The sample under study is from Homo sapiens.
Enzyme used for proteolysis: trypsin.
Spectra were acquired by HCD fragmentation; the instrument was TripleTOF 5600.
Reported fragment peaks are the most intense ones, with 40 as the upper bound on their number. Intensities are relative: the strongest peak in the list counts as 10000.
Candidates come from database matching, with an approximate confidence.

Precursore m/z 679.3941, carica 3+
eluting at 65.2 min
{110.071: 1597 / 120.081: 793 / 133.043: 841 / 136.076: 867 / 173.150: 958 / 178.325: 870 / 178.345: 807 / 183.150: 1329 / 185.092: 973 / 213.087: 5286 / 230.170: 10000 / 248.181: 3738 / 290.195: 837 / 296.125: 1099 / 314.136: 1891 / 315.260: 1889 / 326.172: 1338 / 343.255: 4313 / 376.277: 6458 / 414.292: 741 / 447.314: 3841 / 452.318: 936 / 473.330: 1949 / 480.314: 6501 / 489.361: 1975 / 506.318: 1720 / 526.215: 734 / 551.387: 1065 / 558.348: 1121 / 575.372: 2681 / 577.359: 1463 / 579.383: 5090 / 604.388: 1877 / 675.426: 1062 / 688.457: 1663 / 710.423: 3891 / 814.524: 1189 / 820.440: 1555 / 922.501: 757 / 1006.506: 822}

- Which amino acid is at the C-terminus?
  The residue is lysine (K).

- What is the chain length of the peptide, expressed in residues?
  Its length is 14 residues.

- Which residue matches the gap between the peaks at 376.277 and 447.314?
  Between the peaks lies a gap of 71.037, matching alanine (A), for which the residue mass is 71.037.

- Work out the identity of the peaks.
  376.277 y1 +K[TMT6plex]; 447.314 y2 +A; 575.372 y3 +Q; 688.457 y4 +L; 343.255 b1 +[TMT6plex]-I; 480.314 b2 +H; 579.383 b3 +V; 290.195 b3^2; 710.423 b4 +M; 922.501 b6 +PD; 558.348 y3-NH3; 315.260 a1; 452.318 a2; 551.387 a3; 185.092 internal PD-CO; 213.087 internal PD; 296.125 internal PDT-H2O; 314.136 internal PDT; 326.172 internal PDI; 526.215 internal PDTPD; 110.071 immonium H; 230.170 whole tag

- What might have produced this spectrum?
  [TMT6plex]-IHVMPDTPDILQAK[TMT6plex]
ID confidence: 99%

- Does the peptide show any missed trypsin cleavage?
  Missed sites: 0.